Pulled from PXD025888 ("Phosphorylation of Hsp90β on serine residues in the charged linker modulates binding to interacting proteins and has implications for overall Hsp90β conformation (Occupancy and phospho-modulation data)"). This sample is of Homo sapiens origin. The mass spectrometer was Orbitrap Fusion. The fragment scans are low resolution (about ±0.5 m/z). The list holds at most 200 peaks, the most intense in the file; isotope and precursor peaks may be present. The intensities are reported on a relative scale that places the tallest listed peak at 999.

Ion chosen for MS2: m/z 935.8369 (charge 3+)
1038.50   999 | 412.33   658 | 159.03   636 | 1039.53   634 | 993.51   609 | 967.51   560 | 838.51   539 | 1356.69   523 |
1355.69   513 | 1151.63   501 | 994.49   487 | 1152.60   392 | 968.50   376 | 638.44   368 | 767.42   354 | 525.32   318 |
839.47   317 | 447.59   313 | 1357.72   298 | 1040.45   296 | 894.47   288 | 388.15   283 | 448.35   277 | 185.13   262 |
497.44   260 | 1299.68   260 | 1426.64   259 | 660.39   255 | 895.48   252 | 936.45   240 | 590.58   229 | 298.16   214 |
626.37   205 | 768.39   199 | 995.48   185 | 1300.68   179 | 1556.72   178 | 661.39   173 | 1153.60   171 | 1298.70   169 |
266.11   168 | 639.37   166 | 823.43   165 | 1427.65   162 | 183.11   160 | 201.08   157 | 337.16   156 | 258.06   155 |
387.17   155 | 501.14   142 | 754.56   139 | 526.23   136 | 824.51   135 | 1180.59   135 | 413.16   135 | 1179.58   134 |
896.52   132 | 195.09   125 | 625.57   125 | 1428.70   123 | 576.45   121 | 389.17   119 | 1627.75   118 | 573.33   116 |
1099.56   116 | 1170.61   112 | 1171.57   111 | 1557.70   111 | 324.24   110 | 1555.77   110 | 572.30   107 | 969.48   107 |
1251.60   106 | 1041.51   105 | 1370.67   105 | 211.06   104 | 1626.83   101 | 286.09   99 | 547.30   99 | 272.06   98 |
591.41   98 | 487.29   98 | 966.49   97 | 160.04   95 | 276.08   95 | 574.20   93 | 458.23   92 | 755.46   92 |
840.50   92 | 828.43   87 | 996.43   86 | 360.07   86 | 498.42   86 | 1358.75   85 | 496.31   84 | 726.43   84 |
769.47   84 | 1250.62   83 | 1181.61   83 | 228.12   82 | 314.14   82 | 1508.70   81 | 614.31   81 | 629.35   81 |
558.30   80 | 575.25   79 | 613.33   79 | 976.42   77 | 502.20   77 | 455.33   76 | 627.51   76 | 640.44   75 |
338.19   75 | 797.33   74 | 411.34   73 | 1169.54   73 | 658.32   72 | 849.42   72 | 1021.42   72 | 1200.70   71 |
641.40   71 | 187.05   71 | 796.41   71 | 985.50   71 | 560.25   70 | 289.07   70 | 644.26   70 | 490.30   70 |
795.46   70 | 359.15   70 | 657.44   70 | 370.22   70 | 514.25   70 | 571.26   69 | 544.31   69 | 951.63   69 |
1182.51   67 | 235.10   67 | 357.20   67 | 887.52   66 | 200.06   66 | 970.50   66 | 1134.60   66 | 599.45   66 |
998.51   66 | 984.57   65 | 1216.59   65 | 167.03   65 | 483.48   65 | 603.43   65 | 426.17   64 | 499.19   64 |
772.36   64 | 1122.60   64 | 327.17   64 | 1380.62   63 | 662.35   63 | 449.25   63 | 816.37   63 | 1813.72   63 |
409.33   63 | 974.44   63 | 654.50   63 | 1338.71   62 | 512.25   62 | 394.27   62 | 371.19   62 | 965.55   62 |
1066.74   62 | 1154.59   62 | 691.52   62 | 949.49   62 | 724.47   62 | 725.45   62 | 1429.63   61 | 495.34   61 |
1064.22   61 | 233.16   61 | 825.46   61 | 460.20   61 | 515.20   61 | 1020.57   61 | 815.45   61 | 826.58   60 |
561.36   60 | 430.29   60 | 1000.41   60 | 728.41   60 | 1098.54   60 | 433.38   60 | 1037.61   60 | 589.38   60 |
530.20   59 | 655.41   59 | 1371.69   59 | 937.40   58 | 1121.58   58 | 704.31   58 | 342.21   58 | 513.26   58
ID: GHAAPILYAVWAEAGFLAEAELLNLR[Label:13C(6)15N(4)] (prob. 0.99)
Elemental formula: C125[13C]6H199N29[15N]4O35 | Calculated mass: 2804.4889 Da | Mass error: -0.0 ppm | Explained intensity: 49% | Backbone bonds with an ion: 23 of 25 | Organism: Homo sapiens | Precursor neutral mass: 2804.489 Da | Residues whose order the peaks leave open: G1-H2, P5-I6
Identified fragments:
imm. W 159.03
y1 185.13
b2 195.09
b3 266.11
y2 298.16
b4 337.16
y3-H2O 394.27
y3 412.33
y3 isotope 413.16
b9^2+ 447.59
b10^2+ 497.44
y4 525.32
y4 isotope 526.23
b6 547.30
y10^2+ 576.45
b11^2+ 590.58
y5 638.44
y5 isotope 639.37
b7 660.39
b15^2+ 754.56
y6 767.42
y6 isotope 768.39
b8 823.43
y7 838.51
y7 isotope 839.47
b9 894.47
y8-H2O 949.49
y8 967.51
y8 isotope 968.50
b19^2+ 984.57
b10 993.51
b10 isotope 994.49
y9 1038.50
y9 isotope 1039.53
y10-NH3 1134.60
y10 1151.63
y10 isotope 1152.60
b11 1179.58
b12 1250.62
y11 1298.70
y12-NH3 1338.71
y12 1355.69
y12 isotope 1356.69
y13 1426.64
y13 isotope 1427.65
y14 1555.77
y15 1626.83
y15 isotope 1627.75